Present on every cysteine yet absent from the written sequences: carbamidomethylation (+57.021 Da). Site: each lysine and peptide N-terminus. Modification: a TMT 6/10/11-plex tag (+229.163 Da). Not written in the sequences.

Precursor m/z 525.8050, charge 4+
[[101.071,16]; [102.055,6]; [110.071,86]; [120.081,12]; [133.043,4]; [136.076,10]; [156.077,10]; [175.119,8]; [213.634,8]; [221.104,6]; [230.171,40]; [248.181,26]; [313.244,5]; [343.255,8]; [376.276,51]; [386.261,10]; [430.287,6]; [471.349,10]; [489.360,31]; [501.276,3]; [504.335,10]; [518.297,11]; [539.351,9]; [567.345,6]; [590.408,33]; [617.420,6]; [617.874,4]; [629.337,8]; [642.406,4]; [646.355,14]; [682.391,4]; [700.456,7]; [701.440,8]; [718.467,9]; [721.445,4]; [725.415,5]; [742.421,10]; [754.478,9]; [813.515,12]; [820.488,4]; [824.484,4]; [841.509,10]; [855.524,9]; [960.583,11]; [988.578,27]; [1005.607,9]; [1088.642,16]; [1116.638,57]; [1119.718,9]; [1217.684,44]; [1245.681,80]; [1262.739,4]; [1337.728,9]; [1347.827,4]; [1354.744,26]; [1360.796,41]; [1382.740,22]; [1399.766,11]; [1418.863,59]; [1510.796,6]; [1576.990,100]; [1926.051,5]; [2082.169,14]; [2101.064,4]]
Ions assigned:
- 376.276: y1
- 489.360: y2
- 590.408: y3
- 718.467: y4
- 855.524: y5
- 343.255: b1
- 841.509: b5
- 988.578: b6
- 1116.638: b7
- 1245.681: b8
- 1382.740: b9
- 1510.796: b10
- 471.349: y2-H2O
- 700.456: y4-H2O
- 701.440: y4-NH3
- 725.415: b4-NH3
- 824.484: b5-NH3
- 813.515: a5
- 960.583: a6
- 1088.642: a7
- 1217.684: a8
- 1354.744: a9
- 101.071: imm Q
- 102.055: imm E
- 110.071: imm H
- 120.081: imm F
- 230.171: whole tag
ID: LRENVFQEHQTLK
How sure: 99%
Matched intensity: 58% | Bonds covered: 9 of 12 | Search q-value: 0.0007 | Taxon: Homo sapiens | Order not fixed by the main ion series: R2-V5

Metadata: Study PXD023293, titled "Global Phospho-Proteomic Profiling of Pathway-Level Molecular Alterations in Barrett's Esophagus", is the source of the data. The specimen is from Homo sapiens. Experimental condition: material: esophageal biopsy; multiplexed: Barrett's esophagus, paired adjacent normal and non-Barrett's control biopsies. The proteins underwent trypsin digestion. Tandem mass spectra were obtained on Q Exactive HF-X. Fragment peaks have been charge-reduced to 1+ wherever their charge could be determined.